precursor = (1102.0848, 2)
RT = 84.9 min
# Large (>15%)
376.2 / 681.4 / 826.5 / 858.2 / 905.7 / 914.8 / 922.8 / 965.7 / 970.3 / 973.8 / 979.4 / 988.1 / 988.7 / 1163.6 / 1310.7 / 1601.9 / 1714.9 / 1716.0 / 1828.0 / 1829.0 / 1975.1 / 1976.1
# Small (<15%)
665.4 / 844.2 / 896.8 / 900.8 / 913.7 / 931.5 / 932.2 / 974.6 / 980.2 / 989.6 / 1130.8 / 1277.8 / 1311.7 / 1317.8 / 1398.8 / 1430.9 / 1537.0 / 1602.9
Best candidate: GNLLGGWKYSSFSGFLIFPL
Match confidence: 90%
Calculated mass: 2202.1514 Da; Measured neutral mass: 2202.155 Da
What each peak is: {"1829.0": "b17 iso1", "1828.0": "b17", "914.8": "b17²⁺", "1976.1": "b18 iso1", "1975.1": "b18", "988.1": "b18²⁺", "858.2": "b16²⁺", "376.2": "y3", "1310.7": "b12", "681.4": "b7-NH3", "1601.9": "b15", "1716.0": "b16 iso1", "1714.9": "b16", "826.5": "b8", "1163.6": "b11", "1311.7": "b12 iso1", "989.6": "b9", "1602.9": "b15 iso1"}

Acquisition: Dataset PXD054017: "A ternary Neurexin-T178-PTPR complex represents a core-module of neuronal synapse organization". The study's record names Mus musculus and Rattus norvegicus. Sample details: material: brain membrane fraction; treatment: affinity purification with anti-NRX1-3; method: Orbitrap Elite, CID top10. The proteins were cleaved with trypsin. The experiment used CID for fragmentation. Fragments were measured at unit resolution, so match them within 0.5 m/z.